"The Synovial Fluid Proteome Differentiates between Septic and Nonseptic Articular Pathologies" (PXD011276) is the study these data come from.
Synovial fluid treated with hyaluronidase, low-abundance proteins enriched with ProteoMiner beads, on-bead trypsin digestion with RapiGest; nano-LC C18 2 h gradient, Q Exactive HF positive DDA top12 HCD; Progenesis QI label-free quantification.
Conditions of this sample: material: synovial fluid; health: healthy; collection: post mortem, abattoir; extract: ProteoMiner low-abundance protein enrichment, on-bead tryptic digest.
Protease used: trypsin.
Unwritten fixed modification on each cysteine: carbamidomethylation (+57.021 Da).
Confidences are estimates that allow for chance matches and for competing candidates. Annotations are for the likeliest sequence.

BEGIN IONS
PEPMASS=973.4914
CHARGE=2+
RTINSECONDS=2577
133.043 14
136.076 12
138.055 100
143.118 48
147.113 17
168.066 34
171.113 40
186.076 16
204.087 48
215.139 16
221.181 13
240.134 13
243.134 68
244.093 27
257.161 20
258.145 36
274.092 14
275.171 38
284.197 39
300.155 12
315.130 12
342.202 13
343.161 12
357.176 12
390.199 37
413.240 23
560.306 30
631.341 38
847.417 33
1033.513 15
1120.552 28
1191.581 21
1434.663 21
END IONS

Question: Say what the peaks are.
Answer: 243.134 internal LE, 143.118 a2, 171.113 b2, 284.197 b3, 631.341 y6, 275.171 y2, 390.199 y3, 258.145 y2-NH3, 847.417 y8, 560.306 y5, 1120.552 y11, 244.093 internal NE, 413.240 b4, 1191.581 y12, 1434.663 y14, 257.161 y2-H2O, 147.113 y1, 215.139 internal LE-CO, 1033.513 y10, 342.202 internal LEV, 315.130 internal NEA, 343.161 internal EVN, 357.176 internal IDQ

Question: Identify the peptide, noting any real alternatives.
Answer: GILEVNEASSVSEAGIDQK (confident)

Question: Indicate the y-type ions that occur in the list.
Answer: y1, y2, y3, y5, y6, y8, y10, y11, y12 and y14.

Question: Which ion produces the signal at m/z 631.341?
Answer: The m/z 631.341 peak is y6, meaning the last 6 residues (AGIDQK), charge 1+.

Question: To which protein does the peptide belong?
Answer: Myeloid cell nuclear differentiation antigen (MNDA, A0A9L0S3Z2), residues 276 to 294.